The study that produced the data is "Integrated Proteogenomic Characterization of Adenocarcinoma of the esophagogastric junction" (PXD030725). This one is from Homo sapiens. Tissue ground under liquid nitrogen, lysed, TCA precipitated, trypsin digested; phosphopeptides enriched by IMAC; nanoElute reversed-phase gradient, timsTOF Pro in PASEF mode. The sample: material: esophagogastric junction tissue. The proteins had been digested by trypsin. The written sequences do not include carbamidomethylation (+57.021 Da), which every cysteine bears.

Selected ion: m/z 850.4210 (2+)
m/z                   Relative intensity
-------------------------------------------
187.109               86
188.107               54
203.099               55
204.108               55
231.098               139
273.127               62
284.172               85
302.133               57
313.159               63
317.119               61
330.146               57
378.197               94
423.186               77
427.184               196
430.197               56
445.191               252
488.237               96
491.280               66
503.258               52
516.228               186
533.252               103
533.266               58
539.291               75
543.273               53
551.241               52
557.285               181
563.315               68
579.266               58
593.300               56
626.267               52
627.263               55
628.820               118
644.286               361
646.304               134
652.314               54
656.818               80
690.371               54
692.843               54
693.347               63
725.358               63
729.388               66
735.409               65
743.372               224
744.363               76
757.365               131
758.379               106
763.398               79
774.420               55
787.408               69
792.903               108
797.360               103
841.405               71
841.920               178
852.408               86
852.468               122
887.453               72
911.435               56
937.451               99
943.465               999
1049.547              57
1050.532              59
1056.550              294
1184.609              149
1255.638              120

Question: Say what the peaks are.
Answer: 284.172 -> y(2) +HK | 557.285 -> y(4) +CL | 943.465 -> y(8) | 1056.550 -> y(9) +I | 1184.609 -> y(10) +Q | 1255.638 -> y(11) +A | 692.843 -> y(12)^2+ +E | 743.372 -> y(13)^2+ +T | 792.903 -> y(14)^2+ +V | 445.191 -> b(4) | 516.228 -> b(5) +A | 644.286 -> b(6) +Q | 757.365 -> b(7) +I | 427.184 -> b(4)-H2O | 626.267 -> b(6)-H2O | 627.263 -> b(6)-NH3 | 797.360 -> b(8)-NH3 | 187.109 -> a(2) | 488.237 -> a(5) | 841.405 -> parent-H2O^2+ | 231.098 -> internal TE | 302.133 -> internal TEA | 693.347 -> y(12)^2+ 13C

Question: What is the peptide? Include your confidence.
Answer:
* DVTEAQIGDTLCLHK | 0.99

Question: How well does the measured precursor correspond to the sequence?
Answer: The calculated m/z comes out at 850.4196, for an error of +1.6 ppm.

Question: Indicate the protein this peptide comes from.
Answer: Translation factor GUF1, mitochondrial (GUF1, Q8N442), residues 327 to 341.

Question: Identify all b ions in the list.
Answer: b4, b5, b6 and b7.

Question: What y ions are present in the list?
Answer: y2, y4, y8, y9, y10, y11, y12, y13 and y14.